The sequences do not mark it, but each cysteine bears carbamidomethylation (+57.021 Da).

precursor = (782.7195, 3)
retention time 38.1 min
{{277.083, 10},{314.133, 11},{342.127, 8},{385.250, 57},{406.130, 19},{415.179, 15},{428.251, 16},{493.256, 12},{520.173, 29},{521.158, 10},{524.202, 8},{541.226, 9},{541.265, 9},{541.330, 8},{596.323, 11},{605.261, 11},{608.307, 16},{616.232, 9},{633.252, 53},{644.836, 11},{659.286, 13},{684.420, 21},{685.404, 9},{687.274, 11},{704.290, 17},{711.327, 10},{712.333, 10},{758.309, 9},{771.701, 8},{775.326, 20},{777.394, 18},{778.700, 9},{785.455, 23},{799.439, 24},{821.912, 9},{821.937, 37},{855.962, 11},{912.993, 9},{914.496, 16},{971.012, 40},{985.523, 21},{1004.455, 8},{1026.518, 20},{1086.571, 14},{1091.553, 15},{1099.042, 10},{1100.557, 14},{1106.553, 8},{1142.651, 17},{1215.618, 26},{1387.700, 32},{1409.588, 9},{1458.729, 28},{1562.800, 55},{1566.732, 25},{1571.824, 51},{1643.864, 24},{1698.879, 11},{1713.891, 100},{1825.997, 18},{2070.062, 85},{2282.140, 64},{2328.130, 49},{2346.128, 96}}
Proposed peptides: {"M[Oxidation]EENLAALATAETWDNGKPIR": "firm"}
Mods: oxidation on M1; Elemental formula: C100H160N28O35S; Error: +1.9 ppm; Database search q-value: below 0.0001
Fragment assignments:
b2	277.083
b3-CH4SO	342.127
y3	385.250
b3	406.130
y8^2	493.256
b4	520.173
a5	605.261
y10^2	608.307
b5-NH3	616.232
b5	633.252
y6	684.420
b6-NH3	687.274
b6	704.290
b7-CH4SO	711.327
b7-NH3	758.309
b7	775.326
y14-H2O^2	777.394
y7	799.439
y15^2	821.937
y18^2	971.012
y8	985.523
y19-H2O^2	1026.518
y9	1086.571
y20-NH3^2	1091.553
y10	1215.618
y12	1387.700
y13	1458.729
y14	1571.824
y16	1713.891
y19	2070.062
precursor	2346.128

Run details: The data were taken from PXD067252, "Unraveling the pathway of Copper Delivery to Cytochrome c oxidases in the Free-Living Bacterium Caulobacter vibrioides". Origin (species): Caulobacter vibrioides NA1000. The digestion used trypsin. Mass spectrometer used: timsTOF Pro.